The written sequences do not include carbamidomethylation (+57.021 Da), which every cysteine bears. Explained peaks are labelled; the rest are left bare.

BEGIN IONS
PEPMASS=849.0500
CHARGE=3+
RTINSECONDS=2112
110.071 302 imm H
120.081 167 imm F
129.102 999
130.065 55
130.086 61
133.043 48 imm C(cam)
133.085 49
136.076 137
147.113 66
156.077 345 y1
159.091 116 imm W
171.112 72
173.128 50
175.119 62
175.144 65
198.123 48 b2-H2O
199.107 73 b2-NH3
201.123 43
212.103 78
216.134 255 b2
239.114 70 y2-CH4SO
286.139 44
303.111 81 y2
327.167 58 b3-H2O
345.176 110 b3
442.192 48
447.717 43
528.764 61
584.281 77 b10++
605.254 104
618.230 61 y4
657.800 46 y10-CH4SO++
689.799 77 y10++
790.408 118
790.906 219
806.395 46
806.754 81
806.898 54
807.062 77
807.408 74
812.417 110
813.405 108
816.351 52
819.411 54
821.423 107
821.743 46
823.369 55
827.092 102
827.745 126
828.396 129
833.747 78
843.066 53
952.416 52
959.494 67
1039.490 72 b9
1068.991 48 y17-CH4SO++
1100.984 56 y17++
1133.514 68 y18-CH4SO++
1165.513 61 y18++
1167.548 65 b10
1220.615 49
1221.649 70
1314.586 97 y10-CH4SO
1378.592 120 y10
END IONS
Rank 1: SKEGSIWNHQPCFLKDWEM[Oxidation]H
Confidence in the match: 0.90
Runners-up: none
Elemental formula: C113H161N31O33S2
Explained intensity: 39%
Bond coverage: 7 of 19
Protein's organism: Homo sapiens
Order taken from the database: S1-K2, G4-H9, P11-D16, W17-E18

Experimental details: The analysed material came from Homo sapiens. Conditions of this sample: material: urine; clinical group: healthy; extract: protein fraction (ultrafiltration retentate, digested); fraction: fraction 7-9; method: LC-MS/MS, Q Exactive. Tandem mass spectra were obtained by HCD.